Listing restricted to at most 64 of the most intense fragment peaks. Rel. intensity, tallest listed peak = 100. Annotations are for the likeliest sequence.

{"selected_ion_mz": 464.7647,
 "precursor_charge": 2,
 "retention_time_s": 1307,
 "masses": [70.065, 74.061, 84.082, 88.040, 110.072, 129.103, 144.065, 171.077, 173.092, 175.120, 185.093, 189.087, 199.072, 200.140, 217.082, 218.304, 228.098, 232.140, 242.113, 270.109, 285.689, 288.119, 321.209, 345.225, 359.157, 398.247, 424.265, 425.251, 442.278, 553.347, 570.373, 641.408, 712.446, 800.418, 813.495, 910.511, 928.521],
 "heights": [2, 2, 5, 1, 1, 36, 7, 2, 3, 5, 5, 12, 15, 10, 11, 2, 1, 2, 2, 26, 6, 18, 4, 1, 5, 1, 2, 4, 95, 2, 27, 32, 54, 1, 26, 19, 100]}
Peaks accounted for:
70.065	imm. P
74.061	imm. T
84.082	imm. K-NH3
88.040	a_1
173.092	int. TA
175.120	y_1
189.087	a_2
199.072	b_2-H2O
200.140	int. AK
217.082	b_2
232.140	y_2
270.109	b_3-H2O
285.689	y_5^2+
288.119	b_3
321.209	y_6^2+
345.225	y_3
359.157	b_4
398.247	y_8-H2O^2+
424.265	y_4-H2O
425.251	y_4-NH3
442.278	y_4
553.347	y_5-NH3
570.373	y_5
641.408	y_6
712.446	y_7
813.495	y_8
928.521	precursor
Peptide: DTAAKPLGR, 99%
Formula: C39H69N13O13
Monoisotopic mass: 927.5138 Da
Precursor mass error: +1.1 ppm
Backbone bonds with an ion: 8 of 8
From protein: Glycosylated lysosomal membrane protein (GLMP, Q8WWB7)
Species: Homo sapiens
Order taken from the database: none

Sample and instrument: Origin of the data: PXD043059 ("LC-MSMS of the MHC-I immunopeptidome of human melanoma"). In terms of species, the sample is from Homo sapiens. The analysis was done without digesting the sample with a protease. What were the spectra measured on? orbitrap.